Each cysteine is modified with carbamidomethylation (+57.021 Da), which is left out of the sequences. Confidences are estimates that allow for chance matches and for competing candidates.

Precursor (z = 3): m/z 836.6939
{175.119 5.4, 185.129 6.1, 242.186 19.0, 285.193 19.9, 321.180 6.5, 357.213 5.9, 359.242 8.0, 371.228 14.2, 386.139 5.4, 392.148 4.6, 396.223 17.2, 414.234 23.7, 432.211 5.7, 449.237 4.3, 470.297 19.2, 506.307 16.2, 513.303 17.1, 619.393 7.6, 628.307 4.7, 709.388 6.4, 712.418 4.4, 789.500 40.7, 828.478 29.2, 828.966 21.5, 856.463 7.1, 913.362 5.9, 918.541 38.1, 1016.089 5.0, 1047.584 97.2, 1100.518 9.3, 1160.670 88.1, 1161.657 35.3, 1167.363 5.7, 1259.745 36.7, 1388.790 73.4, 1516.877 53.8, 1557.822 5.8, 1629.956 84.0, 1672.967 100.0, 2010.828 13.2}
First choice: YSGEGAESMMAFFDEFFLQSSK
Probability correct: 60%
Other possibilities: none of these 40%
Observed mass: 2507.060 Da
Peak assignments:
{175.119 5.4 "none", 185.129 6.1 "none", 242.186 19.0 "none", 285.193 19.9 "none", 321.180 6.5 "y3", 357.213 5.9 "none", 359.242 8.0 "none", 371.228 14.2 "none", 386.139 5.4 "none", 392.148 4.6 "none", 396.223 17.2 "none", 414.234 23.7 "none", 432.211 5.7 "y4-NH3", 449.237 4.3 "y4", 470.297 19.2 "none", 506.307 16.2 "none", 513.303 17.1 "none", 619.393 7.6 "none", 628.307 4.7 "none", 709.388 6.4 "y6", 712.418 4.4 "none", 789.500 40.7 "none", 828.478 29.2 "none", 828.966 21.5 "none", 856.463 7.1 "y7", 913.362 5.9 "none", 918.541 38.1 "none", 1016.089 5.0 "none", 1047.584 97.2 "none", 1100.518 9.3 "y9", 1160.670 88.1 "none", 1161.657 35.3 "none", 1167.363 5.7 "none", 1259.745 36.7 "none", 1388.790 73.4 "none", 1516.877 53.8 "none", 1557.822 5.8 "none", 1629.956 84.0 "none", 1672.967 100.0 "none", 2010.828 13.2 "none"}

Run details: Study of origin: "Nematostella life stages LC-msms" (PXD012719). Source organism: Nematostella vectensis. The protease used was trypsin. The mass spectrometer used for acquisition was Q Exactive. The peak lists were processed by MaxQuant, which moves fragments of known charge to their 1+ m/z.